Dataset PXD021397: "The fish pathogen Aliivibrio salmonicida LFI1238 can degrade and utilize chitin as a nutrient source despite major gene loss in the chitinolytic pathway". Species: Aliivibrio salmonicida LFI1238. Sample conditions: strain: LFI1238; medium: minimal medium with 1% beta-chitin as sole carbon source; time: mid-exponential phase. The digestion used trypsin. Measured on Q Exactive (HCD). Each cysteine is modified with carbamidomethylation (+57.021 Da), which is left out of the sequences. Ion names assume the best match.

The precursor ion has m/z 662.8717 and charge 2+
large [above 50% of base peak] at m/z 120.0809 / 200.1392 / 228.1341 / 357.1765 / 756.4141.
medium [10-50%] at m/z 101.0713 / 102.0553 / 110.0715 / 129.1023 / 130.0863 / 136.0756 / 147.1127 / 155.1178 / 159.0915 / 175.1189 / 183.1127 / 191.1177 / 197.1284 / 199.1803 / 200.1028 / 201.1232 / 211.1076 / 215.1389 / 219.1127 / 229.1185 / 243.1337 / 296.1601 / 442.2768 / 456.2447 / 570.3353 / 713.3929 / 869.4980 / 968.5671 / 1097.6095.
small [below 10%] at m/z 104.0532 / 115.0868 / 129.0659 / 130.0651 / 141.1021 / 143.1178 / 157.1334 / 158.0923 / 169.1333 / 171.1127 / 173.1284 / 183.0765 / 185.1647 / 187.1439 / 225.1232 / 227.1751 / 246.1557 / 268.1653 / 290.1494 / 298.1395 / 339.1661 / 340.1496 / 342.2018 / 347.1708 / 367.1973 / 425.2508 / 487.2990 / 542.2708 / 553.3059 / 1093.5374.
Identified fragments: [(101.0713, "immonium Q"), (102.0553, "immonium E"), (143.1178, "int VA-CO"), (158.0923, "y1-NH3+"), (159.0915, "immonium W"), (169.1333, "int PV-CO"), (171.1127, "int VA"), (175.1189, "y1+"), (197.1284, "int PV"), (200.1392, "a2+"), (201.1232, "int EV-CO"), (211.1076, "b2-NH3+"), (215.1389, "int LE-CO"), (225.1232, "int LE-H2O"), (228.1341, "b2+"), (229.1185, "int EV"), (243.1337, "int LE"), (246.1557, "y2+"), (268.1653, "int PVA"), (339.1661, "b3-H2O+"), (340.1496, "b3-NH3+"), (342.2018, "int LEV"), (357.1765, "b3+"), (425.2508, "y4-NH3+"), (442.2768, "y4+"), (456.2447, "b4+"), (553.3059, "y5-NH3+"), (570.3353, "y5+"), (756.4141, "y6+"), (869.4980, "y7+"), (968.5671, "y8+"), (1097.6095, "y9+")]
Proposed sequence: NLEVLWQPVAR
P(correct): 99%
Chemical formula: C61H97N17O16
Monoisotopic mass: 1323.7299 Da
Precursor mass error: -0.8 ppm
Matched intensity: 63%
Cleavages seen: 8 of 10
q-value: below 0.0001